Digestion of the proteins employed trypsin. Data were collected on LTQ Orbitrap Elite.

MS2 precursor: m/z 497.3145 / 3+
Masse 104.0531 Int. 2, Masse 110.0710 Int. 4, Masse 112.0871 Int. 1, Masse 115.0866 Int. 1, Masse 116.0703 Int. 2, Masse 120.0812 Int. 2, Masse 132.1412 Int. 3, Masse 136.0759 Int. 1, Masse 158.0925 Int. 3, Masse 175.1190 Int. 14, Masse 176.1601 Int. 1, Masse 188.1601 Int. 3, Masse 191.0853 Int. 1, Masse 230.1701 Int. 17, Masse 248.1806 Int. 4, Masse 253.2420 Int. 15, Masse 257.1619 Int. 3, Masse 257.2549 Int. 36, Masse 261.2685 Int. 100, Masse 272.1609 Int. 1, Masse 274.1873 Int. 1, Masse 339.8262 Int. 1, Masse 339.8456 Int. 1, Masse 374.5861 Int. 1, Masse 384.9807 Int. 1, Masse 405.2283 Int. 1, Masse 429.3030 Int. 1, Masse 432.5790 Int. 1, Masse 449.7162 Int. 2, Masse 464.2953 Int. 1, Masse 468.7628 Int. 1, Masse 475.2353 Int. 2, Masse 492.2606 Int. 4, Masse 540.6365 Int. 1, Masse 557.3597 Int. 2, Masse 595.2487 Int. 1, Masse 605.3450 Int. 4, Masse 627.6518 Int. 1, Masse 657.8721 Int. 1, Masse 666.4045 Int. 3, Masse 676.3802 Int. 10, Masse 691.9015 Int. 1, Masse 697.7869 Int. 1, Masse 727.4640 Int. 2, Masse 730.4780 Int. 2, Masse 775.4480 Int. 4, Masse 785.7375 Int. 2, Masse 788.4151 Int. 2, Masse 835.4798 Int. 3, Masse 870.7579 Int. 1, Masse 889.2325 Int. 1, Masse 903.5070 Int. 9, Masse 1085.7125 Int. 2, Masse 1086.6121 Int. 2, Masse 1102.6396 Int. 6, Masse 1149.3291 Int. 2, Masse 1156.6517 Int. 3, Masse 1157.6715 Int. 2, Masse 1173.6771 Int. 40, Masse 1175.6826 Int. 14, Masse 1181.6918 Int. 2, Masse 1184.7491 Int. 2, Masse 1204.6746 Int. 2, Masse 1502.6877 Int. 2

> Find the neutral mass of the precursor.
Mass (neutral) 1488.922 Da, computed as (m/z − 1.00728) × 3.

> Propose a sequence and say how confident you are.
(tmt)-K(tmt)QVALSMVR
Est. probability: 99%

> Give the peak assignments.
y1 = 175.1190; y2 = 274.1873; y3 = 405.2283; y4 = 492.2606; y5 = 605.3450; y6 = 676.3802; y7 = 775.4480; y8 = 903.5070; b6 = 1085.7125; y1-NH3 = 158.0925; y2-NH3 = 257.1619; y4-NH3 = 475.2353; immonium M = 104.0531; immonium R-NH3 = 112.0871; tag ion = 230.1701

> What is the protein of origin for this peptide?
C1q domain-containing protein (MGAL_10B055842, A0A8B6D3X0), residues 107 to 115 (not unique: other genes encoding it, 1).

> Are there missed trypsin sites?
1: after K1.